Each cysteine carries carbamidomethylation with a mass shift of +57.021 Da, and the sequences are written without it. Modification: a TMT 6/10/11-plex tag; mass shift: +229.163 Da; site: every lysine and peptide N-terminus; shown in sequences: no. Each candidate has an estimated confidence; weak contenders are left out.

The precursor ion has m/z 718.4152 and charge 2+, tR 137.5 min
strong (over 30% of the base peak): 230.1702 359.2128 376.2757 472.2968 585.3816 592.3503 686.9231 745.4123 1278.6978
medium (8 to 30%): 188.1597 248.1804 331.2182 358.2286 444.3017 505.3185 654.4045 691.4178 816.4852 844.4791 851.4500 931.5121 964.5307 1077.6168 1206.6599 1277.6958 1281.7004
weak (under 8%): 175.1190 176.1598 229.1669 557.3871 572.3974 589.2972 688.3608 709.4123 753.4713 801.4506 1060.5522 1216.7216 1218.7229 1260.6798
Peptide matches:
- ELLCVSEK, probability 99%
Modifications: only the fixed ones
Theoretical neutral mass: 1434.8158 Da
Mass error: +0.0 ppm
Explained intensity: 71%
Backbone bonds with an ion: 7 of 7
Protein's organism: Homo sapiens
Residues whose order the peaks leave open: none
Assigned peaks: {"376.2757": "y1+", "505.3185": "y2+", "592.3503": "y3+", "691.4178": "y4+", "851.4500": "y5+", "964.5307": "y6+", "1077.6168": "y7+", "359.2128": "b1+", "472.2968": "b2+", "585.3816": "b3+", "745.4123": "b4+", "844.4791": "b5+", "931.5121": "b6+", "1060.5522": "b7+", "331.2182": "a1+", "444.3017": "a2+", "557.3871": "a3+", "816.4852": "a5+", "709.4123": "precursor-H2O++", "230.1702": "whole tag"}

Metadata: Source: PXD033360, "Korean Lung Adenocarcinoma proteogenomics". organism=Homo sapiens. Peptides were produced with trypsin as the protease. Mass spectrometer Q Exactive, fragmentation HCD.